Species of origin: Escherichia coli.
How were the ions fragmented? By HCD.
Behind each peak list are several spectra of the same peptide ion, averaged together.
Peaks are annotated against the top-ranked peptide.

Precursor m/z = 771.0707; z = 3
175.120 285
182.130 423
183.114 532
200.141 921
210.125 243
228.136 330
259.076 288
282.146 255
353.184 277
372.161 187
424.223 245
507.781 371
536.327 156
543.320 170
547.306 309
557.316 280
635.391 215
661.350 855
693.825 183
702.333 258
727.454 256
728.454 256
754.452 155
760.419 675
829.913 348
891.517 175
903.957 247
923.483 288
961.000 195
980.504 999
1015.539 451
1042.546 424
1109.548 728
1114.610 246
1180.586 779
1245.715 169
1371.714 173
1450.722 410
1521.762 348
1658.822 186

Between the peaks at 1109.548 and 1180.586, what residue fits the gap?
The match is alanine (A): gap 71.038, residue mass 71.037.

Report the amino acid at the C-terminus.
R (arginine).

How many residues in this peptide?
23 residues in total.

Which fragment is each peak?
{"y(1)": 175.120, "a(2)": 200.141, "b(2)-H2O": 210.125, "b(2)": 228.136, "b(3)-NH3": 282.146, "b(4)-NH3": 353.184, "b(5)-NH3": 424.223, "b(11)-H2O(2+)": 507.781, "b(6)-H2O": 536.327, "y(5)": 547.306, "b(12)-H2O(2+)": 557.316, "b(7)-H2O": 635.391, "y(6)": 661.350, "y(7)": 760.419, "y(16)(2+)": 829.913, "y(8)": 923.483, "y(9)": 980.504, "b(11)-NH3": 1015.539, "y(21)(2+)": 1042.546, "y(10)": 1109.548, "b(12)-NH3": 1114.610, "y(11)": 1180.586, "b(15)-NH3": 1371.714, "y(14)": 1450.722, "y(15)": 1521.762, "y(16)": 1658.822}

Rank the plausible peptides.
QVAAALVHAGNVAEGYVNGMLAR, probability 99%

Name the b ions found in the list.
b2.